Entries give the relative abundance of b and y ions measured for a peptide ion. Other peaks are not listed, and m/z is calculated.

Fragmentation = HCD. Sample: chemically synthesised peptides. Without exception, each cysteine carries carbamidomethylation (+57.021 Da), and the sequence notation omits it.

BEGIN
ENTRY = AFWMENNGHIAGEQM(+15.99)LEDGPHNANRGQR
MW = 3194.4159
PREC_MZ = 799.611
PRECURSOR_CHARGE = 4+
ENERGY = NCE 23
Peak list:
175.119|6 y1, 219.113|50 b2
369.524|5 y10(3+), 405.192|40 b3
536.233|6 b4, 553.782|38 y10(2+)
611.295|8 y11(2+), 642.294|10 y17(3+)
675.817|9 y12(2+), 732.359|31 y13(2+)
768.361|21 y21(3+), 805.876|15 y14(2+)
806.376|24 y22(3+), 844.390|36 y23(3+)
887.404|55 y24(3+), 931.084|100 y25(3+)
962.938|21 y17(2+), 993.111|83 y26(3+)
998.456|26 y18(2+)
END

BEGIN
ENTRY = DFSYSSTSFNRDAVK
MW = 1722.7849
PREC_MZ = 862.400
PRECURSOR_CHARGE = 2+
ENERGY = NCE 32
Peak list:
147.113|59 y1, 246.181|25 y2
263.103|77 b2, 317.218|14 y3
350.135|65 b3, 432.245|6 y4
513.198|8 b4, 562.788|8 y10(2+)
600.230|8 b5, 606.304|14 y11(2+)
687.836|16 y12(2+), 702.389|13 y6
731.352|34 y13(2+), 804.886|18 y14(2+)
849.458|20 y7, 936.490|41 y8
1037.537|48 y9, 1124.569|55 y10
1211.601|100 y11, 1374.665|30 y12
1407.581|16 b12, 1461.697|23 y13
1478.618|10 b13, 1577.687|8 b14
END

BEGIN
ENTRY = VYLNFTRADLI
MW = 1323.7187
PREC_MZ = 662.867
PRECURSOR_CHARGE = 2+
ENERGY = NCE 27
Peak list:
132.102|9 y1, 245.186|10 y2
263.139|72 b2, 376.223|9 b3
475.259|1 y8(2+), 490.266|3 b4
531.801|3 y9(2+), 540.777|11 b9(2+)
587.351|8 y5, 597.319|2 b10(2+)
613.332|3 y10(2+), 637.334|3 b5
688.399|27 y6, 835.467|33 y7
894.483|4 b7, 949.510|84 y8
965.520|2 b8, 1062.594|100 y9
1080.547|33 b9, 1193.631|12 b10
1225.658|14 y10
END

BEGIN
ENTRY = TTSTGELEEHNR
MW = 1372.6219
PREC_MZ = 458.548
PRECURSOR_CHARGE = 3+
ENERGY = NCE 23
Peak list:
203.103|20 b2, 213.614|1 y3(2+)
278.135|1 y4(2+), 289.162|1 y2
342.657|1 y5(2+), 391.182|1 b4
399.199|2 y6(2+), 426.221|2 y3
463.720|1 y7(2+), 492.231|12 y8(2+)
542.755|14 y9(2+), 555.263|3 y4
586.271|100 y10(2+), 600.262|1 b11(2+)
636.794|13 y11(2+), 684.306|3 y5
797.390|2 y6, 983.454|1 y8
END

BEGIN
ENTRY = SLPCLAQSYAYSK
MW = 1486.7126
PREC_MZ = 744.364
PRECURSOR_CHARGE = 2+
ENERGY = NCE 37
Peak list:
147.113|27 y1, 201.123|16 b2
234.145|66 y2, 397.208|57 y3
458.207|4 b4, 468.245|49 y4
631.309|28 y5, 644.306|28 y11(2+)
718.341|55 y6, 846.399|37 y7
917.436|100 y8, 1030.520|72 y9
1190.551|47 y10, 1287.604|18 y11
END

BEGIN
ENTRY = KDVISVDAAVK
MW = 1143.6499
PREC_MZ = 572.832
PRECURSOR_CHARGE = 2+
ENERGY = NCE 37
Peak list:
147.113|75 y1, 244.129|59 b2
246.181|55 y2, 317.218|33 y3
343.198|45 b3, 379.208|3 b7(2+)
388.255|60 y4, 456.282|18 b4
503.282|35 y5, 602.351|23 y6
642.382|7 b6, 689.383|100 y7
757.409|25 b7, 802.467|63 y8
828.446|24 b8, 899.483|27 b9
901.535|39 y9, 998.552|4 b10
1016.562|48 y10
END

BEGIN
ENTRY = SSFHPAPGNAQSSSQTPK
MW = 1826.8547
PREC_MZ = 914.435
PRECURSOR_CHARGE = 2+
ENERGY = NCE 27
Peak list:
147.113|2 y1, 175.071|1 b2
244.166|38 y2, 345.213|10 y3
459.199|100 b4, 473.272|2 y4
556.251|8 b5, 560.304|3 y5
601.294|13 y12(2+), 627.289|47 b6
636.813|3 y13(2+), 647.336|4 y6
685.339|33 y14(2+), 724.341|2 b7
734.368|5 y7, 753.868|28 y15(2+)
781.363|1 b8, 792.856|8 b16(2+)
827.403|7 y16(2+), 862.427|4 y8
870.919|2 y17(2+), 895.406|3 b9
933.464|4 y9, 966.443|4 b10
1047.506|2 y10, 1094.501|3 b11
1104.528|3 y11, 1181.533|1 b12
1201.581|57 y12, 1268.565|2 b13
1272.618|8 y13, 1355.597|2 b14
1369.671|92 y14, 1483.656|4 b15
1584.704|10 b16
END

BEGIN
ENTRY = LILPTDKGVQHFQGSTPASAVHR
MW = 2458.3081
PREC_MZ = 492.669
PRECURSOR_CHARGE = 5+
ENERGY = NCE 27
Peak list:
156.593|4 y2(2+), 175.119|12 y1
206.127|9 y3(2+), 227.175|79 b2
241.645|9 y4(2+), 285.161|32 y5(2+)
312.178|32 y2, 340.259|5 b3
369.206|68 y7(2+), 411.246|41 y3
419.730|5 y8(2+), 419.883|2 y12(3+)
450.591|2 b12(3+), 465.569|2 y13(3+)
482.283|34 y4, 491.757|6 y10(2+)
541.278|3 y15(3+), 555.786|5 y11(2+)
569.315|100 y5, 602.983|7 y17(3+)
629.320|4 y12(2+), 640.353|28 y6
675.008|11 y19(3+), 707.359|41 y20(3+)
737.405|34 y7, 739.412|5 b13(2+)
811.413|7 y15(2+), 861.962|6 b16(2+)
982.506|2 y10
END

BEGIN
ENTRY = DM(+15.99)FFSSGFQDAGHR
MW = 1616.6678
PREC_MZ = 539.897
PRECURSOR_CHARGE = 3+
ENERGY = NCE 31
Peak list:
156.593|2 y2(2+), 175.119|24 y1
185.103|2 y3(2+), 220.622|8 y4(2+)
263.070|100 b2, 278.135|5 y5(2+)
312.178|11 y2, 342.165|8 y6(2+)
369.199|42 y3, 410.138|28 b3
415.699|10 y7(2+), 440.236|67 y4
444.210|20 y8(2+), 487.726|30 y9(2+)
531.242|48 y10(2+), 555.263|83 y5
604.776|31 y11(2+), 644.238|2 b5
678.310|18 y12(2+), 683.322|45 y6
731.271|1 b6, 788.292|4 b7
830.390|10 y7, 887.412|19 y8
935.360|1 b8, 974.444|17 y9
1061.476|29 y10, 1208.544|1 y11
END

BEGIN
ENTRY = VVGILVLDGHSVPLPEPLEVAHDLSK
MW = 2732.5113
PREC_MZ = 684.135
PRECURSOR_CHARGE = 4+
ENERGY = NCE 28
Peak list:
147.113|5 y1, 199.144|56 b2
234.145|4 y2, 256.166|26 b3
347.229|3 y3, 369.250|12 b4
385.214|2 y7(2+), 449.735|3 y8(2+)
462.256|3 y4, 482.334|7 b5
502.300|2 b10(2+), 515.615|3 y14(3+)
545.816|6 b11(2+), 554.803|56 y10(2+)
599.315|7 y5, 619.325|1 y11(2+)
642.342|5 y18(3+), 667.851|70 y12(2+)
670.352|8 y6, 718.379|9 y20(3+)
724.393|2 y13(2+), 751.402|25 y21(3+)
769.420|8 y7, 772.920|20 y14(2+)
789.097|49 y22(3+), 822.454|5 y15(2+)
826.792|5 y23(3+), 845.799|100 y24(3+)
865.970|3 y16(2+), 878.822|10 y25(3+)
898.463|9 y8, 963.010|3 y18(2+)
1011.547|5 y9, 1020.523|3 y19(2+)
1032.591|4 b20(2+), 1077.066|7 y20(2+)
1090.625|3 b11, 1108.600|27 y10
1126.600|4 y21(2+), 1183.142|2 y22(2+)
1189.694|3 b12, 1237.642|3 y11
1334.695|14 y12
END

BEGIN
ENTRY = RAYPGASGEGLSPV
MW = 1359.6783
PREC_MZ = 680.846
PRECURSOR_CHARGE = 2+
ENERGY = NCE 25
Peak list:
118.086|1 y1, 215.139|100 y2
228.146|1 b2, 302.171|23 y3
380.690|1 b8(2+), 391.209|12 b3
415.255|1 y4, 445.212|1 b9(2+)
472.277|1 y5, 473.723|5 b10(2+)
488.262|1 b4, 530.265|3 b11(2+)
545.283|1 b5, 573.781|9 b12(2+)
601.319|1 y6, 616.320|4 b6
622.307|2 b13(2+), 658.341|1 y7
703.352|2 b7, 745.373|1 y8
760.374|1 b8, 873.431|1 y10
889.416|5 b9, 946.438|8 b10
970.484|4 y11, 1059.522|18 b11
1133.547|1 y12, 1146.554|54 b12
END

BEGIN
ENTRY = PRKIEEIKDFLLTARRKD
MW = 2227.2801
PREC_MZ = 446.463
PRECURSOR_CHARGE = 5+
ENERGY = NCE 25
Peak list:
134.045|9 y1, 191.632|2 b3(2+)
248.174|8 b4(2+), 254.161|3 b2
262.140|9 y2, 287.175|1 y7(3+)
312.695|5 b5(2+), 323.193|1 y5(2+)
324.870|2 y8(3+), 332.206|4 b8(3+)
370.549|41 b9(3+), 373.717|19 y6(2+)
373.893|5 y9(3+), 377.216|16 b6(2+)
382.256|10 b3, 418.241|26 y3
419.571|19 b10(3+), 430.259|100 y7(2+)
433.758|15 b7(2+), 454.933|3 y11(3+)
457.266|8 b11(3+), 486.801|66 y8(2+)
492.628|14 y12(3+), 497.806|15 b8(2+)
535.642|5 y13(3+), 552.322|2 b14(3+)
555.319|10 b9(2+), 560.335|47 y9(2+)
578.656|18 y14(3+), 616.351|3 y15(3+)
617.849|32 y10(2+), 624.383|3 b5
628.854|12 b10(2+), 681.896|6 y11(2+)
685.396|4 b11(2+), 738.438|2 y12(2+)
753.425|4 b6, 866.509|4 b7
END

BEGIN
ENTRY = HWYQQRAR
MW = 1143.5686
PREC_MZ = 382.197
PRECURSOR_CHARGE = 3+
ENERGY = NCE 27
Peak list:
175.119|6 y1, 246.156|3 y2
324.146|7 b2, 329.691|2 y5(2+)
411.222|42 y6(2+), 504.262|100 y7(2+)
615.267|1 b4
END

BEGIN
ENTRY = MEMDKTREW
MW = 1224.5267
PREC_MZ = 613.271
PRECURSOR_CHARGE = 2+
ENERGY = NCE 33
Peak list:
205.097|5 y1, 261.090|78 b2
334.140|2 y2, 360.195|8 y5(2+)
392.131|4 b3, 417.709|10 y6(2+)
446.704|3 b7(2+), 483.229|50 y7(2+)
490.241|10 y3, 507.158|7 b4
511.226|9 b8(2+), 547.750|33 y8(2+)
591.289|45 y4, 635.253|1 b5
719.383|53 y5, 736.300|2 b6
834.410|69 y6, 892.402|3 b7
965.451|100 y7, 1021.444|2 b8
1094.494|32 y8
END